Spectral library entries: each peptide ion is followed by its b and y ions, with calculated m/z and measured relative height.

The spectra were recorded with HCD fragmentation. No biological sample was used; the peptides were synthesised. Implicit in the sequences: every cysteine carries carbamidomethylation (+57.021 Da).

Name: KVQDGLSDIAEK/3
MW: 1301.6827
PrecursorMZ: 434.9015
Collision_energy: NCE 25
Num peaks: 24
147.113 13 y1
228.171 2 b2
230.642 5 y4 2+
236.132 3 b4 2+
264.642 6 b5 2+
276.155 9 y2
288.155 1 y5 2+
321.184 1 b6 2+
331.671 15 y6 2+
347.193 42 y3
356.229 7 b3
364.701 6 b7 2+
388.213 2 y7 2+
422.214 1 b8 2+
460.277 36 y4
471.256 13 b4
528.278 70 b5
575.304 35 y5
578.796 1 b11 2+
641.362 27 b6
662.336 100 y6
728.394 2 b7
775.420 5 y7
843.421 13 b8

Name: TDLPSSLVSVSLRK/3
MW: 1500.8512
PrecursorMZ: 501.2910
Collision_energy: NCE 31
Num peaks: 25
147.113 2 y1
217.082 45 b2
252.169 1 y4 2+
301.703 1 y5 2+
303.214 2 y2
330.166 5 b3
345.219 2 y6 2+
394.753 4 y7 2+
416.298 2 y3
451.295 2 y8 2+
494.811 6 y9 2+
503.330 17 y4
538.327 12 y10 2+
586.854 100 y11 2+
601.283 2 b6
602.398 9 y5
643.396 23 y12 2+
689.430 46 y6
700.909 4 y13 2+
714.367 2 b7
788.499 24 y7
901.583 6 y8
988.615 11 y9
1075.647 11 y10
1172.700 2 y11

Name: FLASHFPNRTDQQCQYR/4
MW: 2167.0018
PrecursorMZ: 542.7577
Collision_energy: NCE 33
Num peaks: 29
175.119 5 y1
261.160 6 b2
278.648 1 b5 2+
313.639 1 y4 2+
332.197 1 b3
338.182 4 y2
391.205 2 b10 3+
466.241 5 y3
489.225 1 y11 3+
556.288 5 b5
583.934 17 y13 3+
612.945 8 y14 3+
626.271 8 y4
627.786 1 y9 2+
636.624 15 y15 3+
643.817 1 b11 2+
674.318 11 y16 3+
684.807 3 y10 2+
707.847 2 b12 2+
733.334 100 y11 2+
754.330 3 y5
771.876 1 b13 2+
806.868 46 y12 2+
875.397 5 y13 2+
882.389 8 y6
918.913 5 y14 2+
954.432 1 y15 2+
997.416 1 y7
1098.463 1 y8

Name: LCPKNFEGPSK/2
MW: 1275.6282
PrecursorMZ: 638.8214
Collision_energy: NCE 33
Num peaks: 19
147.113 6 y1
234.145 2 y2
274.122 35 b2
331.198 6 y3
388.219 23 y4
453.738 7 y8 2+
499.270 2 b4
502.264 55 y9 2+
517.262 7 y5
582.279 31 y10 2+
613.313 1 b5
664.330 8 y6
760.381 2 b6
778.373 23 y7
889.424 3 b7
906.468 8 y8
946.445 2 b8
1003.521 100 y9
1163.551 1 y10

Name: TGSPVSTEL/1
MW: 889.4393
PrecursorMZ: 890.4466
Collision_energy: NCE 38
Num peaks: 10
132.102 6 y1
159.076 58 b2
246.108 100 b3
261.145 17 y2
343.161 77 b4
362.192 12 y3
442.230 61 b5
449.224 15 y4
529.262 7 b6
645.345 27 y6

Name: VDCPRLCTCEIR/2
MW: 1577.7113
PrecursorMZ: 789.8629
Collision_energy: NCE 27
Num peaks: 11
175.119 6 y1
288.203 19 y2
375.133 2 b3
602.800 6 y9 2+
646.265 2 b10 2+
678.324 1 y5
682.815 100 y10 2+
951.439 2 y7
1002.450 1 b8
1291.523 16 b10
1404.607 3 b11

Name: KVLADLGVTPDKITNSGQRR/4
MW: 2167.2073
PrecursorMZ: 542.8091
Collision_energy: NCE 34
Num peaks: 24
175.119 29 y1
228.171 3 b2
409.715 9 y7 2+
424.565 36 y11 3+
458.248 15 y12 3+
466.257 11 y8 2+
510.278 8 y14 3+
527.319 11 b5
530.305 51 y9 2+
547.973 3 y15 3+
586.315 6 y16 3+
587.818 22 y10 2+
609.994 4 y17 3+
636.344 100 y11 2+
647.689 5 y18 3+
680.711 5 y19 3+
686.868 40 y12 2+
697.424 22 b7
736.402 11 y13 2+
764.913 47 y14 2+
796.493 10 b8
821.455 16 y15 2+
878.969 16 y16 2+
914.487 14 y17 2+

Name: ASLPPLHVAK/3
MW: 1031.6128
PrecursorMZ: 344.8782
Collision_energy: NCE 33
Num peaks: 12
147.113 67 y1
159.076 23 b2
218.150 25 y2
227.642 5 y4 2+
284.184 2 y5 2+
317.218 20 y3
332.711 35 y6 2+
381.237 34 y7 2+
454.277 43 y4
567.361 19 y5
664.414 100 y6
761.467 34 y7

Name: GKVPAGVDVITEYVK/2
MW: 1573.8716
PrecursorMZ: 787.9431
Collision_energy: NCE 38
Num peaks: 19
147.113 15 y1
186.124 100 b2
246.181 11 y2
285.192 62 b3
409.245 13 y3
453.282 2 b5
510.303 3 b6
538.287 9 y4
639.335 24 y5
645.851 3 y12 2+
724.399 2 b8
752.419 15 y6
851.487 9 y7
966.514 15 y8
1065.583 3 y9
1122.604 13 y10
1193.641 11 y11
1290.694 19 y12
1389.762 1 y13

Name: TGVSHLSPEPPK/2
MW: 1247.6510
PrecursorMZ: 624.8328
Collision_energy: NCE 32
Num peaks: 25
147.113 5 y1
159.076 5 b2
244.166 33 y2
258.145 5 b3
341.218 100 y3
345.177 1 b4
390.206 3 b8 2+
452.748 16 y8 2+
454.727 1 b9 2+
482.236 12 b5
496.264 17 y9 2+
503.254 2 b10 2+
545.798 5 y10 2+
567.314 17 y5
574.309 6 y11 2+
595.320 24 b6
654.346 25 y6
682.352 27 b7
767.430 21 y7
779.405 3 b8
904.489 12 y8
908.447 48 b9
991.521 17 y9
1005.500 4 b10
1090.589 1 y10